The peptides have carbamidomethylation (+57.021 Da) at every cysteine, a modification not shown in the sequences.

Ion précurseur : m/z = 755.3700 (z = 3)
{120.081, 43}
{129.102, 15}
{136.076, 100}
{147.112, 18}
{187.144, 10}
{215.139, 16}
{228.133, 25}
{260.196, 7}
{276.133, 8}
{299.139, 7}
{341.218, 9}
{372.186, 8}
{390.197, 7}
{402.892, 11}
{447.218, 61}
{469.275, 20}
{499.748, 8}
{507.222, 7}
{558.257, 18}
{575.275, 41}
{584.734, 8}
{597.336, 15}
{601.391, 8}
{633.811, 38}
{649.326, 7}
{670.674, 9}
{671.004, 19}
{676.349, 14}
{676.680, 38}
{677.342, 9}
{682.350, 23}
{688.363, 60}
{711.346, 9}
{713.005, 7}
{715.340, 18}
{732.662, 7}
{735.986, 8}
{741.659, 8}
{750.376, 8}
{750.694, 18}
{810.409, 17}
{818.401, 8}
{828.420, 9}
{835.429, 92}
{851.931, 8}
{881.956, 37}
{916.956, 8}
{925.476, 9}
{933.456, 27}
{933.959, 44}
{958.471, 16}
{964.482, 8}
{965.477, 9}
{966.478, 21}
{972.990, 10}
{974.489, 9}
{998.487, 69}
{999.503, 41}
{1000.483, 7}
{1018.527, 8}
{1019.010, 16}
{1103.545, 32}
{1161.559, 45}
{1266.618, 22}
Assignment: LNLQQSGSFQYYFLQGNEK (confident, 99%)
Modified residues: none
Formula: C103H150N26O32
Intensity explained: 57%
Organism: Homo sapiens
Order taken from the database: L1-N2, S6-S8, F9-Q10, N17-E18
Ions assigned:
{120.081, 43} imm(F)
{129.102, 15} y1-H2O
{136.076, 100} imm(Y)
{147.112, 18} y1
{187.144, 10} none
{215.139, 16} none
{228.133, 25} b2
{260.196, 7} none
{276.133, 8} internal FQ
{299.139, 7} none
{341.218, 9} b3
{372.186, 8} y3-H2O
{390.197, 7} y3
{402.892, 11} none
{447.218, 61} y4
{469.275, 20} b4
{499.748, 8} y8²⁺
{507.222, 7} none
{558.257, 18} y5-NH3
{575.275, 41} y5
{584.734, 8} none
{597.336, 15} b5
{601.391, 8} none
{633.811, 38} none
{649.326, 7} none
{670.674, 9} none
{671.004, 19} none
{676.349, 14} none
{676.680, 38} none
{677.342, 9} none
{682.350, 23} none
{688.363, 60} y6
{711.346, 9} none
{713.005, 7} none
{715.340, 18} none
{732.662, 7} none
{735.986, 8} none
{741.659, 8} none
{750.376, 8} none
{750.694, 18} none
{810.409, 17} b8-H2O
{818.401, 8} y7-NH3
{828.420, 9} b8
{835.429, 92} y7
{851.931, 8} none
{881.956, 37} none
{916.956, 8} none
{925.476, 9} none
{933.456, 27} none
{933.959, 44} none
{958.471, 16} b9-NH3
{964.482, 8} none
{965.477, 9} none
{966.478, 21} none
{972.990, 10} none
{974.489, 9} none
{998.487, 69} y8
{999.503, 41} none
{1000.483, 7} none
{1018.527, 8} none
{1019.010, 16} none
{1103.545, 32} b10
{1161.559, 45} y9
{1266.618, 22} b11

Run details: Organism(s): Homo sapiens. Protease: trypsin. Which fragmentation method? HCD.